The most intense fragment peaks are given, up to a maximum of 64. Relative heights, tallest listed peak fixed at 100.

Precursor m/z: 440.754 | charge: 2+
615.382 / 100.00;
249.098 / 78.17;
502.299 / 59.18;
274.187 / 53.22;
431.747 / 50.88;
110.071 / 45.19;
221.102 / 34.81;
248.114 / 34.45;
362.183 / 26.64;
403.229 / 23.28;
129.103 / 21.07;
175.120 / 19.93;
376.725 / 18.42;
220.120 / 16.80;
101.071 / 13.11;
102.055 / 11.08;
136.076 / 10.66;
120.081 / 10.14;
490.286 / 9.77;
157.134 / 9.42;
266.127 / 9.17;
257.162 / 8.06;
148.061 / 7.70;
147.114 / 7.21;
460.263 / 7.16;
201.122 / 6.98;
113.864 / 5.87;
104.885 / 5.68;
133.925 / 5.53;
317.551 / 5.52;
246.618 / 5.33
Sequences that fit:
1) QHLVEVR | firm
Matched intensity: 77%
Bonds covered: 6 of 6
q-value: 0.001
Protein match: Cytoplasmic dynein 1 heavy chain 1 (Dync1h1, Q9JHU4)
Taxon: Mus musculus
Matched peaks:
615.382 / 100.00 y5;
249.098 / 78.17 b2-NH3;
502.299 / 59.18 y4;
274.187 / 53.22 y2;
431.747 / 50.88 parent-H2O 2+;
110.071 / 45.19 H immonium;
221.102 / 34.81 ?;
248.114 / 34.45 b2-H2O;
362.183 / 26.64 b3-NH3;
403.229 / 23.28 y3;
129.103 / 21.07 ?;
175.120 / 19.93 y1;
376.725 / 18.42 y6 2+;
220.120 / 16.80 ?;
101.071 / 13.11 a1;
102.055 / 11.08 E immonium;
136.076 / 10.66 ?;
120.081 / 10.14 ?;
490.286 / 9.77 ?;
157.134 / 9.42 ?;
266.127 / 9.17 b2;
257.162 / 8.06 y2-NH3;
148.061 / 7.70 ?;
147.114 / 7.21 ?;
460.263 / 7.16 b4-H2O;
201.122 / 6.98 ?;
113.864 / 5.87 ?;
104.885 / 5.68 ?;
133.925 / 5.53 ?;
317.551 / 5.52 ?;
246.618 / 5.33 ?

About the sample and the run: The sample is from Mus musculus. The peptides come from proteins digested with trypsin. Instrument and fragmentation method: Orbitrap Exploris 480, HCD.